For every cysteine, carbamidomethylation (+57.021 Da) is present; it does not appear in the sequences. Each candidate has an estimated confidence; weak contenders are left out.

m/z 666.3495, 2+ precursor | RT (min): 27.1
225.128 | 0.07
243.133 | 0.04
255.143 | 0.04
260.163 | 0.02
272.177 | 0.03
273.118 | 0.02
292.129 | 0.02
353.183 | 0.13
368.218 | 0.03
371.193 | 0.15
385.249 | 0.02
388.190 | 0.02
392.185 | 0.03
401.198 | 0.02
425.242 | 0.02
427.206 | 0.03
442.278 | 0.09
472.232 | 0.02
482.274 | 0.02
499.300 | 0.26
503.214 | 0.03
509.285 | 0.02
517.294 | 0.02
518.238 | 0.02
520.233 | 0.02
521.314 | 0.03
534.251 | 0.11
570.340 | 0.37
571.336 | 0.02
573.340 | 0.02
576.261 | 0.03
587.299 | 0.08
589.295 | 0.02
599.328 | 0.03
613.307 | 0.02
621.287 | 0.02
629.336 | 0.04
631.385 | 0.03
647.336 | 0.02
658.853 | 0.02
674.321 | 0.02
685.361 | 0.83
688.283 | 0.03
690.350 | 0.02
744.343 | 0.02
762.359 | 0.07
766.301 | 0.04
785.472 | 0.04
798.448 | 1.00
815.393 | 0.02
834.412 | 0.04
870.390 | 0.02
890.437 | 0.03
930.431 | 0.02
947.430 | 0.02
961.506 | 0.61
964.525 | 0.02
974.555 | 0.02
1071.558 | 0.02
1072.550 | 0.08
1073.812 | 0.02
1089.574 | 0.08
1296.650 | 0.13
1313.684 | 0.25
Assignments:
* 243.133 = b_2
* 255.143 = y_2-NH3
* 272.177 = y_2
* 292.129 = QY internal
* 353.183 = b_3-H2O
* 371.193 = b_3
* 385.249 = y_3
* 442.278 = y_4
* 482.274 = y_5-NH3
* 499.300 = y_5
* 534.251 = b_4
* 570.340 = y_6
* 587.299 = y_11-NH3^2
* 629.336 = b_5-H2O
* 647.336 = b_5
* 685.361 = y_7
* 744.343 = b_6-H2O
* 762.359 = b_6
* 798.448 = y_8
* 815.393 = b_7-H2O
* 890.437 = b_8
* 930.431 = b_9-NH3
* 947.430 = b_9
* 961.506 = y_9
* 1071.558 = y_10-H2O
* 1072.550 = y_10-NH3
* 1089.574 = y_10
Best match: (fo)-ITQYLDAGGIPR, 75% or IT(fo)QYLDAGGIPR, 10%
The fragments leave the site open.
Protein: Calcium/calmodulin-dependent protein kinase type II subunit alpha (Camk2a, P11798)
Residues: 434-445
Protein's organism: Mus musculus
Observed mass: 1330.684 Da

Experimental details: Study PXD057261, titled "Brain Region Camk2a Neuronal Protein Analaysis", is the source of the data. Organism of origin: Mus musculus. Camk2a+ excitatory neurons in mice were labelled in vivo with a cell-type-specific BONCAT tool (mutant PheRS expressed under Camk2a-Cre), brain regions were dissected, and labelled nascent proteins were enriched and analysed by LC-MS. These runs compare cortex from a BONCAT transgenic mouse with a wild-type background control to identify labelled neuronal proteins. Sample details: extract: BONCAT-labelled protein enrichment (DBCO beads). Enzyme used for proteolysis: trypsin. Instrument used: timsTOF Pro.